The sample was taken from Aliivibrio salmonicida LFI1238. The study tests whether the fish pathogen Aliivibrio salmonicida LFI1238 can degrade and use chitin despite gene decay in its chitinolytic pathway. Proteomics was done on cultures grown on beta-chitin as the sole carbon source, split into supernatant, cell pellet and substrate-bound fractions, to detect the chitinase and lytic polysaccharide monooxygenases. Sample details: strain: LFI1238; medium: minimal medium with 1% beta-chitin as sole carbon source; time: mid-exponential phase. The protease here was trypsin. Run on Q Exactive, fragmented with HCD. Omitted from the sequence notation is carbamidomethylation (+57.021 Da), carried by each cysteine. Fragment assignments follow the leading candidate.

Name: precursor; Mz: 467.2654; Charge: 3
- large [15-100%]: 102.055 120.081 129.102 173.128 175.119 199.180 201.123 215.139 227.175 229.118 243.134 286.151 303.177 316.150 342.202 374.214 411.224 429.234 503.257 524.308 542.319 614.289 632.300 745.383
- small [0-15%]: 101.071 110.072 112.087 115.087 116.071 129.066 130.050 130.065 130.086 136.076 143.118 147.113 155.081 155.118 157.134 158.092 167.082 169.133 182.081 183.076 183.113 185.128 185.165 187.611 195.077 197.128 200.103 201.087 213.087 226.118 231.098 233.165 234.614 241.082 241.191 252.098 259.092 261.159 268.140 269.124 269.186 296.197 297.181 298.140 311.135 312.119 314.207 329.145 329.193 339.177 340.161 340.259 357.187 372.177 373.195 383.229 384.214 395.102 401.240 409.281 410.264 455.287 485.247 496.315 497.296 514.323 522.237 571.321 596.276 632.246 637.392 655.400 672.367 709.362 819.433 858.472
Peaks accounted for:
ion	m/z
y1	175.119
y2	303.177
y3	374.214
y3 2+	187.611
y4	503.257
y5	632.300
y6	745.383
y6 2+	373.195
y7	858.472
b2	201.123
b3	314.207
b4	429.234
b5	542.319
b6	655.400
y1-NH3	158.092
y2-NH3	286.151
y3-NH3	357.187
y4-H2O	485.247
y5-H2O	614.289
b2-H2O	183.113
b3-H2O	296.197
b4-H2O	411.224
b5-H2O	524.308
b6-H2O	637.392
a2	173.128
a4	401.240
a5	514.323
int EA-H2O	183.076
int LL-CO	199.180
int AQ	200.103
int EA	201.087
int LE-CO	215.139
int LL	227.175
int ID	229.118
int EE-CO	231.098
int EE-H2O	241.082
int LE	243.134
int EE	259.092
int SID-H2O	298.140
int EAQ-H2O	311.135
int SID	316.150
int EAQ	329.145
int LLL	340.259
int IDL	342.202
int LEE	372.177
int IDLL	455.287
immonium Q	101.071
immonium E	102.055
immonium R-NH3	112.087
Leading candidate: LSIDLLLEEAQR
Confidence: very high, 99%
PTMs: none; Formula: C61H106N16O21; Precursor error: +1.8 ppm; Source protein: Delta-aminolevulinic acid dehydratase (hemB, B6EHB2); Location: 62-73; Protein's organism: Aliivibrio salmonicida; Observed mass: 1398.774 Da